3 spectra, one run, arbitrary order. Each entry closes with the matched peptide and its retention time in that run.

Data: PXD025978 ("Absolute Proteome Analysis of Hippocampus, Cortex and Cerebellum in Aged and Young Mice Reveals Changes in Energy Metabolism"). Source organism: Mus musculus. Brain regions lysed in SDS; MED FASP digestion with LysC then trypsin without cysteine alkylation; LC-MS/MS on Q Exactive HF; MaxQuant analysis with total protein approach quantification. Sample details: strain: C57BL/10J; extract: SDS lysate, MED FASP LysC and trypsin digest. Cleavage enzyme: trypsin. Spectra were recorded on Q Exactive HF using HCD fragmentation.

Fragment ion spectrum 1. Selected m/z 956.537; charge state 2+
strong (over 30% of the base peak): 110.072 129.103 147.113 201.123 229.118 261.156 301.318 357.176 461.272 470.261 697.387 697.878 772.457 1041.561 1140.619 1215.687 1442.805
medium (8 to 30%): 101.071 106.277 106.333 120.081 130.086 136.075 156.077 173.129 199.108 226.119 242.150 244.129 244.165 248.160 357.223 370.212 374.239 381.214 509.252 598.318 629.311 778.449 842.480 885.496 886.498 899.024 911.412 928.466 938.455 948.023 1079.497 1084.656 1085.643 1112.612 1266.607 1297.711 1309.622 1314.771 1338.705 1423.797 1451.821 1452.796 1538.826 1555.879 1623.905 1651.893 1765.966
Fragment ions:
| m/z | ion |
|---|---|
| 101.071 | immonium Q |
| 129.103 | y1-H2O |
| 130.086 | y1-NH3 |
| 147.113 | y1 |
| 199.108 | int PT |
| 201.123 | a2 |
| 229.118 | b2 |
| 242.150 | int IQ |
| 244.129 | y2-NH3 |
| 261.156 | y2 |
| 357.176 | b3 |
| 374.239 | y3 |
| 461.272 | y4 |
| 470.261 | b4 |
| 598.318 | b5 |
| 697.387 | b6 |
| 772.457 | y7 |
| 778.449 | y14++ |
| 842.480 | y15++ |
| 899.024 | y16++ |
| 948.023 | precursor-NH3++ |
| 1041.561 | b9 |
| 1084.656 | y10 |
| 1140.619 | b10 |
| 1215.687 | y11 |
| 1297.711 | y12-NH3 |
| 1314.771 | y12 |
| 1338.705 | b12 |
| 1442.805 | y13 |
| 1451.821 | b13 |
| 1538.826 | b14 |
| 1555.879 | y14 |
| 1765.966 | b16 |
Sequence: DIQIQVMGRVPTISINK - 99%
Retention time: 94.4 min

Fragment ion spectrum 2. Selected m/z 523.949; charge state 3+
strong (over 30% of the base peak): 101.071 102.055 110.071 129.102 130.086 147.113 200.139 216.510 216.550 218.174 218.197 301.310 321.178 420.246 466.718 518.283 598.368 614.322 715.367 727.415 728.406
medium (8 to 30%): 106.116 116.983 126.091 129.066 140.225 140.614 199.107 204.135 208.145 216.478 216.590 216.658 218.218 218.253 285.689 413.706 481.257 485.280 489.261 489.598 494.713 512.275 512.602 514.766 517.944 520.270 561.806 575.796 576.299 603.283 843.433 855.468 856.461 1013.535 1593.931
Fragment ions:
| m/z | ion |
|---|---|
| 101.071 | immonium Q |
| 102.055 | immonium E |
| 110.071 | immonium H |
| 129.102 | y1-H2O |
| 130.086 | y1-NH3 |
| 147.113 | y1 |
| 200.139 | a2 |
| 321.178 | y3 |
| 413.706 | y8-NH3++ |
| 420.246 | y4 |
| 485.280 | b4 |
| 517.944 | precursor-H2O+++ |
| 518.283 | precursor-NH3+++ |
| 575.796 | b10++ |
| 576.299 | b10++ isotope |
| 598.368 | b5 |
| 614.322 | y6 |
| 715.367 | y7 |
| 727.415 | b6 |
| 728.406 | y13++ |
| 843.433 | y8 |
| 855.468 | b7 |
| 1013.535 | b9 |
Sequence: NLRTLEQTGHVSSK - 99%
Retention time: 26.3 min

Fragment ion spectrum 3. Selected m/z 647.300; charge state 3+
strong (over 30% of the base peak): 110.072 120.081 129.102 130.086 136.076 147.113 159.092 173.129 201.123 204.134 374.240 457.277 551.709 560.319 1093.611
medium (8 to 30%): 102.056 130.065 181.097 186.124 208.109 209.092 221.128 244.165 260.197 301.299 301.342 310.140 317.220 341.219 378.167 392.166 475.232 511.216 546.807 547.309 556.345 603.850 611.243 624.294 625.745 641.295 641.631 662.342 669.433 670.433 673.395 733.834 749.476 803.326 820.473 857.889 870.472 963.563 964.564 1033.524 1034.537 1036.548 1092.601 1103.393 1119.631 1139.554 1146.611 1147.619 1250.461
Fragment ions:
| m/z | ion |
|---|---|
| 110.072 | immonium H |
| 120.081 | immonium F |
| 129.102 | y1-H2O |
| 130.086 | y1-NH3 |
| 147.113 | y1 |
| 159.092 | immonium W |
| 186.124 | y2-H2O |
| 204.134 | y2 |
| 208.109 | b2-H2O |
| 209.092 | b2-NH3 |
| 310.140 | b3-NH3 |
| 317.220 | y3 |
| 374.240 | y4 |
| 392.166 | b7-H2O++ |
| 551.709 | b10-H2O++ |
| 560.319 | y5 |
| 641.295 | precursor-H2O+++ |
| 641.631 | precursor-NH3+++ |
| 733.834 | y13++ |
| 820.473 | y7 |
| 857.889 | y15++ |
| 1036.548 | y9 |
| 1103.393 | b10-NH3 |
| 1139.554 | y10 |
| 1250.461 | b11-NH3 |
Sequence: QPTFCSHCTDFIWGIGK - 99%
Apparently also in the isolation window: SLEDVVRAYLK, charge 2, m/z 646.86; its peaks: b2 201.123, y2 260.197, b8 870.472, y8 963.563, y9 1092.601, b10 1146.611
Retention time: 96.8 min